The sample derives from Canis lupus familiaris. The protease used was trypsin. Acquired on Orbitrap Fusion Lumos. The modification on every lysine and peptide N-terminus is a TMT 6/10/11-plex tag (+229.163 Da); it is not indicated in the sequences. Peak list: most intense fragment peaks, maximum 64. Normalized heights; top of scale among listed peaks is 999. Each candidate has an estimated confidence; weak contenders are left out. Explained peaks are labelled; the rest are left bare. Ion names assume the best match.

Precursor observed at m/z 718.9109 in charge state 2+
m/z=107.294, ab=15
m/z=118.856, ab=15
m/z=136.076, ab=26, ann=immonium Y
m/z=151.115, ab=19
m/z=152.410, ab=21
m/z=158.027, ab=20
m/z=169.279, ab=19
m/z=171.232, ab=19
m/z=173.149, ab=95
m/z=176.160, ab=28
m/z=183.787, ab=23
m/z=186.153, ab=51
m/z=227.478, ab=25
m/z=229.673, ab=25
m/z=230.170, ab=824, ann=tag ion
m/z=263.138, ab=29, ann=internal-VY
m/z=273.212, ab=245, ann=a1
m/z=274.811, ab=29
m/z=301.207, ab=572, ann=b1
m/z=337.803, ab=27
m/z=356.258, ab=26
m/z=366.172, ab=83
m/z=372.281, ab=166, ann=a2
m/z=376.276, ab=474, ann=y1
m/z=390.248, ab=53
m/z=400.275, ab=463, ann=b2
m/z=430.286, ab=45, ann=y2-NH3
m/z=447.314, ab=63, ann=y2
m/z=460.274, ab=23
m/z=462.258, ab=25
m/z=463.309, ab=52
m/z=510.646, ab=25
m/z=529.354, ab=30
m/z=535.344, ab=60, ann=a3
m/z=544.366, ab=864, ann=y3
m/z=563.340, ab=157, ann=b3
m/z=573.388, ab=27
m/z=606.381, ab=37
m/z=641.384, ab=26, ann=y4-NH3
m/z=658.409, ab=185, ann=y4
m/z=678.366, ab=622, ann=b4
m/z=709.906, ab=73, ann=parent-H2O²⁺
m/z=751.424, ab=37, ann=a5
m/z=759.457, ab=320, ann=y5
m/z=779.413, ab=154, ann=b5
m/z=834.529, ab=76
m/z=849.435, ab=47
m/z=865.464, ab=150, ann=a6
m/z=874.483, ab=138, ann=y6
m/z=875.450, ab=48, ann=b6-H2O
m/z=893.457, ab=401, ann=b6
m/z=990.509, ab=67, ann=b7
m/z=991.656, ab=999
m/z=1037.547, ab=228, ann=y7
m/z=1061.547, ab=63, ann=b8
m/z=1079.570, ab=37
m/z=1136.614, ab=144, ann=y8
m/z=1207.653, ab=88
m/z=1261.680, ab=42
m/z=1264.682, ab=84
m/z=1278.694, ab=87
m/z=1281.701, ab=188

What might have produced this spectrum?
AVYDTNPAK (99%)

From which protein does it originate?
Glycolipid transfer protein (A0A8C0TQM3), residues 92 to 100; the same sequence is also encoded elsewhere (other genes: 3).